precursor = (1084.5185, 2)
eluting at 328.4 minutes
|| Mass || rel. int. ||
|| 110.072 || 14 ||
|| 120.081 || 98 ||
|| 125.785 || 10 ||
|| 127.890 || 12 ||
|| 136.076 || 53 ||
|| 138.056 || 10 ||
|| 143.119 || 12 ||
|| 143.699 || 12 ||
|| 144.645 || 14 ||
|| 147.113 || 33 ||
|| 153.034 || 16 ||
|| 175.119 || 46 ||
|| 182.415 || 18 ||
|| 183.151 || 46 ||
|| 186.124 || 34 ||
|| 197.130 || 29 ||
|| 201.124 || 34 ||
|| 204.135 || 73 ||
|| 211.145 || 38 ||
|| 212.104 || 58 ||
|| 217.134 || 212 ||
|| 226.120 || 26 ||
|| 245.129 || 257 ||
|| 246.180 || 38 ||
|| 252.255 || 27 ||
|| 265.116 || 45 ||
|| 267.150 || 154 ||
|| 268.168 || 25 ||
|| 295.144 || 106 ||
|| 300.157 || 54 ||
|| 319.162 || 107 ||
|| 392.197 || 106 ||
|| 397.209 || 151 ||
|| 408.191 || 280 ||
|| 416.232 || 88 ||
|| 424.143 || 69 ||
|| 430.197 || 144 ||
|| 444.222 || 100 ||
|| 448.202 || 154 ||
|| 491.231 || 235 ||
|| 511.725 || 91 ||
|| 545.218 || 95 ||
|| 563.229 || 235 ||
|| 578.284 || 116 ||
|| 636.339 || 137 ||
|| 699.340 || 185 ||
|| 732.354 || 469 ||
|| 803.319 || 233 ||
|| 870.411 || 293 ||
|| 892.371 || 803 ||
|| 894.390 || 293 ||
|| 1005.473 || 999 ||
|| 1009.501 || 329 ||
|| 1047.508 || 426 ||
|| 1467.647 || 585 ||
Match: FFPFYTFNVLC[+57.0215]GIDENGK
Match probability: 0.90
Mods: carbamidomethylation on C11 | Molecular formula: C103H142N22O28S | Calculated mass: 2167.0085 Da | Error: +6.4 ppm | Share of listed intensity explained: 41% | Cleavages seen: 7 of 17 | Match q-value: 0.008 | Precursor neutral mass: 2167.022 Da | Order not shown by the fragments: F4-V9, G12-N16
Identified fragments: 120.081 Imm-F, 136.076 Imm-Y, 147.113 y1, 186.124 y2-18, 204.135 y2, 267.150 a2, 295.144 b2, 392.197 b3, 408.191 int. PFY, 430.197 y4-17, 545.218 y5-17, 732.354 y7, 892.371 y8, 1005.473 y9

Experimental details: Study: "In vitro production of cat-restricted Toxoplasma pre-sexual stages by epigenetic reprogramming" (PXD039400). The study covers Homo sapiens and Toxoplasma gondii RH. The sample: strain: RH AP2XII-1 mAID / AP2XI-2 mAID; material: infected human foreskin fibroblast cells; genotype: AP2XII-1 and AP2XI-2 conditional double knockdown (auxin-inducible degron); treatment: indole-3-acetic acid (AP2 depletion); time: 48 h; medium: DMEM with 10% fetal bovine serum. The enzyme used for digestion was trypsin. What were the spectra measured on? Q Exactive HF.